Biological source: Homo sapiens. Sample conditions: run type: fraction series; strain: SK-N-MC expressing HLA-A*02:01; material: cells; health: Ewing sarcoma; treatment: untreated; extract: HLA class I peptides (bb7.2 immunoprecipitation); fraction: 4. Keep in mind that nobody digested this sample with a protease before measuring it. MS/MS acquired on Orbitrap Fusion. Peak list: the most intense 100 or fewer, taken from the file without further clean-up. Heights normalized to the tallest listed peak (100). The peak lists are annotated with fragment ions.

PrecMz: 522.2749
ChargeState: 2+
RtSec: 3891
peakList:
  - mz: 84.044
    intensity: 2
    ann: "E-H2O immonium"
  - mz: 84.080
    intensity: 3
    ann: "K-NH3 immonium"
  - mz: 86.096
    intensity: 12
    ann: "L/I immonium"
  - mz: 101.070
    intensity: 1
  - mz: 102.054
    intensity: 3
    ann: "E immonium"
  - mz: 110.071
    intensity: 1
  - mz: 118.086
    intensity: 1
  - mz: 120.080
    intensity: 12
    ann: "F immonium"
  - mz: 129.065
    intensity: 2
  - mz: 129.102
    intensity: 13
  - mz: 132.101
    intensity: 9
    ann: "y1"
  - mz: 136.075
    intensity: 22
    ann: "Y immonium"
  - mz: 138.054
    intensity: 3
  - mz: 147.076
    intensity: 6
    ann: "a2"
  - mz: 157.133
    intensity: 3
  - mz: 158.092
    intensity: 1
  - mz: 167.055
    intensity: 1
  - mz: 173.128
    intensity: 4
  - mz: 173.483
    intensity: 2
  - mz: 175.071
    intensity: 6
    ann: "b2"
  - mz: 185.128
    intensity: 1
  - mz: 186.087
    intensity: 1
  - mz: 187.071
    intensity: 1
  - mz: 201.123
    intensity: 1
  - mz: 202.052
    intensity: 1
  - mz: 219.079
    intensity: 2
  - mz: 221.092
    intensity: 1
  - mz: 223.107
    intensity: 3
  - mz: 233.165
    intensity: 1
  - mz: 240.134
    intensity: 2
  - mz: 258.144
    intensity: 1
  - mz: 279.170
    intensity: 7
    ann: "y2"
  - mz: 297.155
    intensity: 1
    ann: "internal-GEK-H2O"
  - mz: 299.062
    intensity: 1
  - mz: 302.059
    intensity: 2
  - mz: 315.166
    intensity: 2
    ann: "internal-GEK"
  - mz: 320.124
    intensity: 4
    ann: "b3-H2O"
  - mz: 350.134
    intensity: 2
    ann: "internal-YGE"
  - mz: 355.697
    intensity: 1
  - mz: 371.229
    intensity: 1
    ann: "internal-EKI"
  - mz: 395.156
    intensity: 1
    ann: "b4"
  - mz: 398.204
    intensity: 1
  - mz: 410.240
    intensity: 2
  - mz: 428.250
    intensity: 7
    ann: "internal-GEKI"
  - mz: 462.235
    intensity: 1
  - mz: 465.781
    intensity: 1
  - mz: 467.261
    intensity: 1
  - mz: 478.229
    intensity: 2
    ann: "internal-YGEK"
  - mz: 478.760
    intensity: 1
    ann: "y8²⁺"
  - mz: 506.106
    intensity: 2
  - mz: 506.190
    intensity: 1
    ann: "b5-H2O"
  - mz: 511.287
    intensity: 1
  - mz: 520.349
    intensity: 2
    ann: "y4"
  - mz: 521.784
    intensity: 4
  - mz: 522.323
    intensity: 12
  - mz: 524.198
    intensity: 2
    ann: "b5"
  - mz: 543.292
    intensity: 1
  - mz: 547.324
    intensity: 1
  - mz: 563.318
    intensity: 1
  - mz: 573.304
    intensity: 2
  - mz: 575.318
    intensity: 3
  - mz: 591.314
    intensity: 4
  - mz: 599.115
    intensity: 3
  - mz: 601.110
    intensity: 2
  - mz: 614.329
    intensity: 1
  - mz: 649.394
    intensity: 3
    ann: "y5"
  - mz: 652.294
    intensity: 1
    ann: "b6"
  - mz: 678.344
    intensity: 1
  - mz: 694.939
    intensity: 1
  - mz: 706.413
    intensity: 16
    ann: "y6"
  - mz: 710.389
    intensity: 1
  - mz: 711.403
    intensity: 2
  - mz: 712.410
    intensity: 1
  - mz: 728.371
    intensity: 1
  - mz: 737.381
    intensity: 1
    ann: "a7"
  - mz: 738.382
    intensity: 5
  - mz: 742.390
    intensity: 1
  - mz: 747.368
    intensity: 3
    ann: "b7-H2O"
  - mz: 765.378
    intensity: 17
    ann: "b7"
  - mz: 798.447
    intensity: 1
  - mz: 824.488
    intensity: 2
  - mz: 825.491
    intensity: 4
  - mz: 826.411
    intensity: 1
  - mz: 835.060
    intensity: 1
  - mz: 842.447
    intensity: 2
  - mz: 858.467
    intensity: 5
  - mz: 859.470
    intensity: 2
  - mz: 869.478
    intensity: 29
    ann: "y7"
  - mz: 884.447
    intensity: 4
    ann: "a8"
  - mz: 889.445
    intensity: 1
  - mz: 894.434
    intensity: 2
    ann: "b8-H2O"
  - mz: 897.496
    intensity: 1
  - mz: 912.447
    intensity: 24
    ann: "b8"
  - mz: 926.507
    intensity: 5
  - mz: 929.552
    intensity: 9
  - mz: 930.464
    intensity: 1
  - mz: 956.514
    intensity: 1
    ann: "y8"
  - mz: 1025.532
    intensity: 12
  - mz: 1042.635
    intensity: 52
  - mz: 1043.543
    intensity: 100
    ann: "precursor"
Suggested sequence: SSYGEKIFL (almost certain, 99%)
Mods: none | Chemical formula: C49H74N10O15 | Theoretical neutral mass: 1042.5335 Da | Matched intensity: 60% | Cleavages seen: 8 of 8 | Source protein: Kelch repeat and BTB domain-containing protein 3 (KBTBD3, Q8NAB2) | Residues the ladder does not order: none
Likely also present: AM(+15.99)LTVLHEI, 2+, precursor 521.78. Ions: 219.08 [b2], 398.20 [y3], 511.29 [y4], 711.40 [y6], 824.49 [y7]